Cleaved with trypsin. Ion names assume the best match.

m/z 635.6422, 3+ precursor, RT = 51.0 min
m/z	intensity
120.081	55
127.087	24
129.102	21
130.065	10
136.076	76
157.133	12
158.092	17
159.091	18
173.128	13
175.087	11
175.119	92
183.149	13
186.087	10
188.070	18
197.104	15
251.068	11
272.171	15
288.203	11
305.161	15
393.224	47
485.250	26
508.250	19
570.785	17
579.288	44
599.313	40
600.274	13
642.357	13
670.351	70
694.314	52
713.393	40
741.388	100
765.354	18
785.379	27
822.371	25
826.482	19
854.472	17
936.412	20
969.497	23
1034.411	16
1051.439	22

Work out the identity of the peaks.
120.081 immonium F
158.092 y1-NH3+
175.119 y1+
305.161 y2-NH3+
393.224 y3+
485.250 b9++
508.250 y4+
570.785 b11++
579.288 y5+
599.313 b5+
642.357 a6+
670.351 b6+
694.314 y6+
713.393 a7+
741.388 b7+
765.354 y7+
822.371 y8+
826.482 a8+
854.472 b8+
936.412 y9+
969.497 b9+
1034.411 y10-NH3+
1051.439 y10+

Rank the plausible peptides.
RALEEAAIDNGADADAFR (almost certain)

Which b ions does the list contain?
b5, b6, b7, b8, b9 and b11.

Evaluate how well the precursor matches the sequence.
m/z (calc) = 635.6414; error = +1.2 ppm.

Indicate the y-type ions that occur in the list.
y1, y3, y4, y5, y6, y7, y8, y9 and y10.

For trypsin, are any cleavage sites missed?
No cut occurred after R1, so the count is 1.